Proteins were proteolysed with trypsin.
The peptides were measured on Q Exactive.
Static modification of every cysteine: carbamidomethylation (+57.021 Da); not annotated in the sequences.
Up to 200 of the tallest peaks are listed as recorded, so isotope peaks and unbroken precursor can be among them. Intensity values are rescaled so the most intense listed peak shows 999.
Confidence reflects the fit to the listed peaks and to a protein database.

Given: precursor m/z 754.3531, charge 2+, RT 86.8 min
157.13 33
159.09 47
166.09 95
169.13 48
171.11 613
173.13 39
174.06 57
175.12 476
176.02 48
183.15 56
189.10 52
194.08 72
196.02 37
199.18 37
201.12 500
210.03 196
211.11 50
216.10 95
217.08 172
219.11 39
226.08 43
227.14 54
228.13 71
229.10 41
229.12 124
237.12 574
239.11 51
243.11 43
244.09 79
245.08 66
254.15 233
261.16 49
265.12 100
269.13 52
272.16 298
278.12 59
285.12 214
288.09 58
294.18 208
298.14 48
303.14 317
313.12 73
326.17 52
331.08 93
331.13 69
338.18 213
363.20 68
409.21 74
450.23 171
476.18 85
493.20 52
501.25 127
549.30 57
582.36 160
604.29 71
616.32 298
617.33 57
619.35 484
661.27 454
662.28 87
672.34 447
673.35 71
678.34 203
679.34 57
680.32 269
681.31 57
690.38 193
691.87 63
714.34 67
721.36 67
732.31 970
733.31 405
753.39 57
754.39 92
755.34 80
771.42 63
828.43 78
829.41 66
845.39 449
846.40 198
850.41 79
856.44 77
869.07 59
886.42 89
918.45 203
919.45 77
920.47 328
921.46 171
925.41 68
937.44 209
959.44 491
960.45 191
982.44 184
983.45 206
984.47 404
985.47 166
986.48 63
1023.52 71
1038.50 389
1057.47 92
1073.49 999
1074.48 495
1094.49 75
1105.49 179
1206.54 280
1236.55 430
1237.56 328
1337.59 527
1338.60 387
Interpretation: AVTYNNLACYYR
Conf.: 99%
Not ruled out: none
Modified residues: only the fixed ones | Formula: C67H98N18O20S | Calculated mass: 1506.6925 Da | Matched intensity: 43% | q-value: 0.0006 | Residues whose order the peaks leave open: A1-V2
Marked peaks: 175.12 y1 | 338.18 y2 | 501.25 y3 | 661.27 y4 | 732.31 y5 | 845.39 y6 | 959.44 y7 | 1073.49 y8 | 1236.55 y9 | 1337.59 y10 | 171.11 b2 | 272.16 b3 | 254.15 b3-18 | 829.41 b8-18 | 493.20 TYNN internal | 662.28 y4 isotope | 733.31 y5 isotope | 846.40 y6 isotope | 960.45 y7 isotope | 1074.48 y8 isotope | 1237.56 y9 isotope | 1338.60 y10 isotope